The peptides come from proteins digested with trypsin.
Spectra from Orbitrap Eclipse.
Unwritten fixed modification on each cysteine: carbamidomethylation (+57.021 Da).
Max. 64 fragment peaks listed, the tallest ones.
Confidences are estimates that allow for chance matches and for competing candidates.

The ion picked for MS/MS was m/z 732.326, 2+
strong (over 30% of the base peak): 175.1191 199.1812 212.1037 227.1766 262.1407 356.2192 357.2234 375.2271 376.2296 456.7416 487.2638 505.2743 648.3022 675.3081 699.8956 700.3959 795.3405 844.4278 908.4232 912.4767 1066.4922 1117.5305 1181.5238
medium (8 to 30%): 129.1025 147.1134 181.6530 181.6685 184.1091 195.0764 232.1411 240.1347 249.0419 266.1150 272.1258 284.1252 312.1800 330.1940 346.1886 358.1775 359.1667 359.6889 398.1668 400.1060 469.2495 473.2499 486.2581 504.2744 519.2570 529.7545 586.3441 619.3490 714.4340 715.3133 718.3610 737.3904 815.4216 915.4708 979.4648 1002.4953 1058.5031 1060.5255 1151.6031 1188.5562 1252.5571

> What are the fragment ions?
y1	175.1191
a2	184.1091
b2-NH3	195.0764
b2	212.1037
y2	232.1411
b3-NH3	266.1150
internal PAD	284.1252
b4	398.1668
y5	519.2570
y6	648.3022
y13++	675.3081
y7	795.3405
y8-CH4SO	844.4278
y8	908.4232
y9	979.4648
y10-CH4SO	1002.4953
y10	1066.4922
y11	1181.5238
y12-CH4SO	1188.5562
y12	1252.5571

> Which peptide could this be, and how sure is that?
- NPADSALM(ox)ESAEGR, confident, 99%